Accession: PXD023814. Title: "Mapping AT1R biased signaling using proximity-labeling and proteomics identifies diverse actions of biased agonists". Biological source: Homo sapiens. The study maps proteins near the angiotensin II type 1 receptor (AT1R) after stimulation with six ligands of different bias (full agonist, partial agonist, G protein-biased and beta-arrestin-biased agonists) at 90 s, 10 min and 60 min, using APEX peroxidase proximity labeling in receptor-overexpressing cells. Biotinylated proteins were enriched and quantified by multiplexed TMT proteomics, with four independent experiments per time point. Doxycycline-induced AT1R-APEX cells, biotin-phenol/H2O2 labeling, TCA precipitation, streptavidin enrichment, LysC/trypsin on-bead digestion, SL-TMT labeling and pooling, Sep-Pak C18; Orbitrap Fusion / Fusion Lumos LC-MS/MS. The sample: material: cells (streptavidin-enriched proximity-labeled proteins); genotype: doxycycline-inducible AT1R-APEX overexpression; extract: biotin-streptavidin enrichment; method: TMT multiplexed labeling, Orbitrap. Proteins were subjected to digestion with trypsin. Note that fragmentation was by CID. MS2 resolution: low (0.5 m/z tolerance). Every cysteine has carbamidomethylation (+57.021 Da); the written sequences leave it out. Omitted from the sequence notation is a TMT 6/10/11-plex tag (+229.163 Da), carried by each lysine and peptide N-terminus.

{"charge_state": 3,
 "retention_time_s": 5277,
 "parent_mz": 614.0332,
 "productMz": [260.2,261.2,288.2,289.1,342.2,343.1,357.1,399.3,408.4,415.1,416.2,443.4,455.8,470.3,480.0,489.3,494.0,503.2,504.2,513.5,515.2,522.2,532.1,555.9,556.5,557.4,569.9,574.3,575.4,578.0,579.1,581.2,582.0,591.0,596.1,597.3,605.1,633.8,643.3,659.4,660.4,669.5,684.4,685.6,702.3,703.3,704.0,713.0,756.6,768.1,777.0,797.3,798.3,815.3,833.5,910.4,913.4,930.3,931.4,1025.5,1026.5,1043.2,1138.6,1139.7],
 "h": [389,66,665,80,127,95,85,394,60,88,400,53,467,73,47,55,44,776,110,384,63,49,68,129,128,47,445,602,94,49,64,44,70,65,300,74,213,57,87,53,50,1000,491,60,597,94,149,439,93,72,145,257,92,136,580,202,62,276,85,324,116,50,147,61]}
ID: NVLQLLDIQASQLR
Posterior probability: 99%
Lower-ranked matches: none close
PTMs: only the fixed ones; Calculated monoisotopic mass: 1839.0781 Da; Protein: Abl interactor 1 (ABI1, Q8IZP0); Residues: 71-84; Species: Homo sapiens; Cleavage: one end was not made by the enzyme; Order not shown by the fragments: N1-L3
Labelled peaks: 288.2 y2, 408.4 y7 2+, 415.1 a2, 416.2 y3, 503.2 y4, 504.2 y4 isotope, 513.5 b7 2+, 522.2 y9 2+, 569.9 b8 2+, 574.3 y5, 575.4 y5 isotope, 643.3 y11 2+, 669.5 b10 2+, 684.4 b4, 702.3 y6, 703.3 y6 isotope, 704.0 b11-H2O 2+, 713.0 b11 2+, 768.1 b12-H2O 2+, 777.0 b12 2+, 797.3 b5, 798.3 b5 isotope, 815.3 y7, 833.5 b13 2+, 910.4 b6, 913.4 y8-NH3, 930.3 y8, 931.4 y8 isotope, 1025.5 b7, 1026.5 b7 isotope, 1138.6 b8, 1139.7 b8 isotope